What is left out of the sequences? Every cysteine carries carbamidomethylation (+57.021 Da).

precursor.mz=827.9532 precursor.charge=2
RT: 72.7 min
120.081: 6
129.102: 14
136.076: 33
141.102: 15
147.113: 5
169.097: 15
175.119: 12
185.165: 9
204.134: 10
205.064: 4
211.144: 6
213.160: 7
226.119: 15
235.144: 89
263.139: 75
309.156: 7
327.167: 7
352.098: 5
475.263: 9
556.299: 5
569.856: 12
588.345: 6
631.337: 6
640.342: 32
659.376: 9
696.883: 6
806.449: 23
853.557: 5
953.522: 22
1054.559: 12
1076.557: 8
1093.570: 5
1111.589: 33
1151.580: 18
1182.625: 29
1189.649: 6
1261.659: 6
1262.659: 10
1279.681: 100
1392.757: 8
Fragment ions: 120.081 is immonium F, 129.102 is y1-H2O, 136.076 is immonium Y, 141.102 is internal PA-CO, 147.113 is y1, 169.097 is internal PA, 185.165 is internal VL-CO, 204.134 is y2, 211.144 is internal LP, 213.160 is internal VL, 226.119 is internal PAG, 235.144 is a2, 263.139 is b2, 327.167 is internal PAGT, 475.263 is y4, 556.299 is y10²⁺, 588.345 is y5, 631.337 is y12-H2O²⁺, 640.342 is y12²⁺, 659.376 is y6, 696.883 is y13²⁺, 806.449 is y7, 953.522 is y8, 1054.559 is y9, 1093.570 is y10-H2O, 1111.589 is y10, 1182.625 is y11, 1261.659 is y12-H2O, 1262.659 is y12-NH3, 1279.681 is y12, 1392.757 is y13
Rank 1: YVLPAGTFFAIRDGK
Confidence: 99%
Molecular formula: C79H119N19O20
Bonds covered: 12 of 14

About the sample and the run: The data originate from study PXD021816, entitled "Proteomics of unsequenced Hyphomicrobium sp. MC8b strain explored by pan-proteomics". Source species: Hyphomicrobium sp. MC8b. Sample details: strain: MC8b; material: cells; medium: mineral minimal medium; time: exponential phase; genome: PRJEB40967. Protease: trypsin. Acquisition was done on Q Exactive HF.